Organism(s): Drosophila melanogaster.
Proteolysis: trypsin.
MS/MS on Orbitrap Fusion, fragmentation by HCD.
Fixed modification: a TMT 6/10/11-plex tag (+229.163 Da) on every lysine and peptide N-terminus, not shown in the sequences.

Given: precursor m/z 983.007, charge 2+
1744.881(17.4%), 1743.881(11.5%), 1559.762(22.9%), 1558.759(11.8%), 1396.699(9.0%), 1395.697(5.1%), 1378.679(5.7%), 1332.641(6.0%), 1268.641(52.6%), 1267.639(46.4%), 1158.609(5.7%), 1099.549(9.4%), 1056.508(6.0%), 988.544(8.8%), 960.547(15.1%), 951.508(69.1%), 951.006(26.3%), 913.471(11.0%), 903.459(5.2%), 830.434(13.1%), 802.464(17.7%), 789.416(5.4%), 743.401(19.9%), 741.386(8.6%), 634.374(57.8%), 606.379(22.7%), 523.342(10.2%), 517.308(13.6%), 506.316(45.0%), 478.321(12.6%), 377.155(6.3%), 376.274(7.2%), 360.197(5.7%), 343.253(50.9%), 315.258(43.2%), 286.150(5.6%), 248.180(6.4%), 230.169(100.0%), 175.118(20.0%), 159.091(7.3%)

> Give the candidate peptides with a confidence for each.
IYQPAWM[Oxidation]SPETLQR, almost certain

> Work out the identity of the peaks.
159.09 (immonium W), 175.12 (y1), 230.17 (whole tag), 286.15 (y2-NH3), 315.26 (a1), 343.25 (b1), 478.32 (a2), 506.32 (b2), 517.31 (y4), 606.38 (a3), 634.37 (b3), 743.40 (y6), 802.46 (b5), 830.43 (y7), 913.47 (y8-CH4SO), 951.01 (precursor-CH4SO²⁺), 960.55 (a6), 988.54 (b6), 1099.55 (y9-CH4SO), 1158.61 (b8-CH4SO), 1267.64 (y11-CH4SO), 1268.64 (y11-CH4SO M+1), 1395.70 (y12-CH4SO), 1558.76 (y13-CH4SO)